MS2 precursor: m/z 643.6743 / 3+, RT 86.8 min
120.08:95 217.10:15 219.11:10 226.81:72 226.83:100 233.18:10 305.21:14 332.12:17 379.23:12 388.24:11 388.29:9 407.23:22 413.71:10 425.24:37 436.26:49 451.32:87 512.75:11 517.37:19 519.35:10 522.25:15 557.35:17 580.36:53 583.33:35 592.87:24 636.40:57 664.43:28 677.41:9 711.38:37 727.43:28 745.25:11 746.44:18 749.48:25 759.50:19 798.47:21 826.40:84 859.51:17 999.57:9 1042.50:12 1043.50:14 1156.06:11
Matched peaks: y1 +K(tmtpro) (451.32), y2 +E (580.36), y3 +F (727.43), y4 +A (798.47), b1 +(tmtpro)-M (436.26), b2 +F (583.33), b3 +Q (711.38), b4 +D (826.40), b6-H2O (1042.50), int(AF) (219.11), Imm-F (120.08), cleaved tag (305.21), b6-H2O isotope (1043.50)
Assignment: (tmtpro)-MFQDFSAAFEK(tmtpro) - 99%
Elemental formula: C77[13C]14H135N15[15N]4O24S
Precursor mass error: +0.6 ppm
Share of listed intensity explained: 47%
Cleavages seen: 8 of 10
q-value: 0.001
Protein: Isopenicillin N epimerase (Bd2034, Q6MLH6)
Organism: Bdellovibrio bacteriovorus
Precursor neutral mass: 1928.001 Da

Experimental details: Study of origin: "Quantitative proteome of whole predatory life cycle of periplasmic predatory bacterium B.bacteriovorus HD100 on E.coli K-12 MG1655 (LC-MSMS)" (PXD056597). Organism(s): Bdellovibrio bacteriovorus HD100. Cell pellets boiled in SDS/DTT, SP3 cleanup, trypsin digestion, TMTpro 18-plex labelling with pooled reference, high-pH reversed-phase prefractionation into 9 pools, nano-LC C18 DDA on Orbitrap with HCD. The sample was digested using trypsin. Mass spectrometer used: Orbitrap Fusion Lumos.